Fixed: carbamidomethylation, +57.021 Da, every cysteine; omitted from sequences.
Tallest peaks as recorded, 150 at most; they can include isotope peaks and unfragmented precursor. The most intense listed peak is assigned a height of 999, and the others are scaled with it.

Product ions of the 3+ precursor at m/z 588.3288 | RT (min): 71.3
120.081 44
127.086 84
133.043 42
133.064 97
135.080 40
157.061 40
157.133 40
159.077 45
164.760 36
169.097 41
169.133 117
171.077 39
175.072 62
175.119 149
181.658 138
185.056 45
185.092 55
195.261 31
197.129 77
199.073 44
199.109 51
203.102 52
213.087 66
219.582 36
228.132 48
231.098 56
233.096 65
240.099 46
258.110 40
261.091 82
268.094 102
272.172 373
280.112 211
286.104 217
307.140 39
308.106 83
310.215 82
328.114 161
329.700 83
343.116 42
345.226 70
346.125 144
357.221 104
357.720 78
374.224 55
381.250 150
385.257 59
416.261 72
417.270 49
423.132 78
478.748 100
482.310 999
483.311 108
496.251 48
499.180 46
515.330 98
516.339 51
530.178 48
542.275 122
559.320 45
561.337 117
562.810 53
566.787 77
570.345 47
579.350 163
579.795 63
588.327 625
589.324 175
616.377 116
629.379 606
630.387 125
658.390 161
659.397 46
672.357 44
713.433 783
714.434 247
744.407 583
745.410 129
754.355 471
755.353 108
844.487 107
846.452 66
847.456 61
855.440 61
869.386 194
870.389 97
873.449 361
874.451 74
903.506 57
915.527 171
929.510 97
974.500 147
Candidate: PVLAPTPASSEPTVAAVR
Probability correct: 0.99
Mods: none | Bond coverage: 11 of 17 | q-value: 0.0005 | Organism: Mycobacterium tuberculosis | Order taken from the database: P1-V2, P5-T6, P7-S9, S10-E11, A16-V17
Interpreted peaks: 169.133 -> a2, 175.119 -> y1, 197.129 -> b2, 310.215 -> b3, 345.226 -> y3, 357.221 -> y7^2, 357.720 -> y7^2 isotope, 381.250 -> b4, 416.261 -> y4, 515.330 -> y5, 561.337 -> b6-18, 579.350 -> b6, 588.327 -> prec^3, 616.377 -> y6, 658.390 -> b7-18, 659.397 -> b7-18 isotope, 713.433 -> y7, 714.434 -> y7 isotope, 903.506 -> b10-18, 929.510 -> y9

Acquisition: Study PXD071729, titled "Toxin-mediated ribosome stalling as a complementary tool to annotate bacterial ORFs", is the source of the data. Origin (species): Mycobacterium tuberculosis H37Rv. The protein sample was treated with trypsin for digestion. The data come from Orbitrap Eclipse.